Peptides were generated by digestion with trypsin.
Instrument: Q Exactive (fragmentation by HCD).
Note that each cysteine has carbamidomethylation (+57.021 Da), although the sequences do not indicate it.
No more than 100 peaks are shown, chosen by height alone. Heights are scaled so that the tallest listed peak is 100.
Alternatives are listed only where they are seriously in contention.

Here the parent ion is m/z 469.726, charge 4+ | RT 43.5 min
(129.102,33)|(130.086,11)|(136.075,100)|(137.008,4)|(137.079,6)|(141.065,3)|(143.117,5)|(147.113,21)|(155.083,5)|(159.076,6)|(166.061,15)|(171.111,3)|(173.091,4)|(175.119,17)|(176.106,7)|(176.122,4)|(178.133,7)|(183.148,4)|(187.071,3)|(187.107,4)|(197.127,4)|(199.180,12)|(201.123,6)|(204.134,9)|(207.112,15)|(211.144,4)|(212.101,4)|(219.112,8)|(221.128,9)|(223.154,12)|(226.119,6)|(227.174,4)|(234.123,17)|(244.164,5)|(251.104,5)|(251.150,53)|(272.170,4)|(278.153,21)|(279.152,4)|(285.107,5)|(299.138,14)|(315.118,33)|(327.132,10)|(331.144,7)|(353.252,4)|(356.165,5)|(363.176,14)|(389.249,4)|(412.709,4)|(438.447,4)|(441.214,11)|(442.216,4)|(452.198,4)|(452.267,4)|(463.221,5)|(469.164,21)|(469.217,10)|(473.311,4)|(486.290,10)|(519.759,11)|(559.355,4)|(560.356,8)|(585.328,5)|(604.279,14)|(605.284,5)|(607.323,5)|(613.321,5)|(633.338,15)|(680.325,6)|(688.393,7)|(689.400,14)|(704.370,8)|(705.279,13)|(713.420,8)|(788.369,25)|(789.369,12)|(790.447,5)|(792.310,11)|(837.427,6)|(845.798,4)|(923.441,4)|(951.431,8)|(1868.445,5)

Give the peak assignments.
147.113,y1
278.153,y2
441.214,y3
604.279,y4
251.150,b2
613.321,b5
412.709,b7 2+
519.759,b9 2+
129.102,y1-H2O
130.086,y1-NH3
223.154,a2
585.328,a5
363.176,internal-HPQ
136.075,Imm-Y
137.079,Imm-Y M+1
442.216,y3 M+1
605.284,y4 M+1

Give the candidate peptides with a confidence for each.
LHPQHPNVDYAYYMK
ID confidence: 99%

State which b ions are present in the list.
b2, b5, b7 and b9.

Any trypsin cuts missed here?
No.

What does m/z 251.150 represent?
mz=251.150; ion=b2; description=the first 2 residues (LH), charge 1+

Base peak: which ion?
m/z 136.075 is labelled Imm-Y, which refers to the immonium ion of tyrosine.